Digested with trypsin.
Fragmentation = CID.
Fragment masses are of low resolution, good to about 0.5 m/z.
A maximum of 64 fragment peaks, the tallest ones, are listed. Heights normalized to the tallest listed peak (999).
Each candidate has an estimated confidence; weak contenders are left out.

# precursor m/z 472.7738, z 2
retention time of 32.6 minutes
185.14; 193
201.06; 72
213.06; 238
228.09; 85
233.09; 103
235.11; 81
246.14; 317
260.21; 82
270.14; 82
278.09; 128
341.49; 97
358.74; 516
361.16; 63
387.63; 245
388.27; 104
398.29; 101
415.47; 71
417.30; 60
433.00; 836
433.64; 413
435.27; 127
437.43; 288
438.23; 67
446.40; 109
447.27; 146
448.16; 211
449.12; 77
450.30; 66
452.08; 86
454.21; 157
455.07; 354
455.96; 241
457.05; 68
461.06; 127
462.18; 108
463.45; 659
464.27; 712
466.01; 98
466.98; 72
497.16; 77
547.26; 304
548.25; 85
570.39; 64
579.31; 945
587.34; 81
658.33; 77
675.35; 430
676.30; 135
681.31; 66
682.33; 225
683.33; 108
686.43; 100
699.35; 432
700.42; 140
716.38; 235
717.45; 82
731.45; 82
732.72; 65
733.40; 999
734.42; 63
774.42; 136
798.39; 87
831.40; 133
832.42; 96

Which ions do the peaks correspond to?
246.14 y2
361.16 y3
448.16 y4
547.26 y5
675.35 y6
774.42 y7
831.40 y8
270.14 b3
398.29 b4
497.16 b5
699.35 b7
798.39 b8
228.09 y2-H2O
658.33 y6-NH3
681.31 b7-H2O
682.33 b7-NH3
463.45 prec-H2O++
449.12 y4 M+1
548.25 y5 M+1
676.30 y6 M+1
683.33 b7-NH3 M+1
700.42 b7 M+1

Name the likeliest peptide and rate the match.
LGVQVSDVK
Match probability: 99%

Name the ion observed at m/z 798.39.
The m/z 798.39 peak is b8, meaning the first 8 residues (LGVQVSDV), charge 1+.

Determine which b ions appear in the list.
b3, b4, b5, b7 and b8.

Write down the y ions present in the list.
y2, y3, y4, y5, y6, y7 and y8.